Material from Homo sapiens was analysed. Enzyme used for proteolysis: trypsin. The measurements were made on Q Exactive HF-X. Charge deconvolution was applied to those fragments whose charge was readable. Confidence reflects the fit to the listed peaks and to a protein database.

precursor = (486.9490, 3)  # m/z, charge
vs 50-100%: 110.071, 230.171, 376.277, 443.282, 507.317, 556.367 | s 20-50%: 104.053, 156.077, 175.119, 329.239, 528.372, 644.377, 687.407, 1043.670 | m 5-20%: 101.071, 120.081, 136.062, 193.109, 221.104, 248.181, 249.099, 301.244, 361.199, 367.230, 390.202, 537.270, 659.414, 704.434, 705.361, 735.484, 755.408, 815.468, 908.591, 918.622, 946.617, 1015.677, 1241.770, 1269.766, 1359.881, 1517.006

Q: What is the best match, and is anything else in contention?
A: [+229.1629]-VNLMQHMK[+229.1629]
How sure: 99%

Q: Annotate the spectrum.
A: immonium Q at 101.071 | immonium M at 104.053 | immonium H at 110.071 | whole tag at 230.171 | a1 at 301.244 | b1 at 329.239 | y1 at 376.277 | b2 at 443.282 | y2 at 507.317 | a3 at 528.372 | b3 at 556.367 | y3 at 644.377 | a4 at 659.414 | b4 at 687.407 | y4-NH3 at 755.408 | b5 at 815.468

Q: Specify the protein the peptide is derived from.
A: Fanconi anemia group I protein (FANCI, Q9NVI1), residues 1273 to 1280.

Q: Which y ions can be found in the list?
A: y1, y2 and y3.

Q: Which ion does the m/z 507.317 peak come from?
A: m/z 507.317 is labelled y2, which refers to the last 2 residues (MK), charge 1+.

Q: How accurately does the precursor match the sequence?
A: Calculation gives m/z 486.9490, hence an error of -0.1 ppm.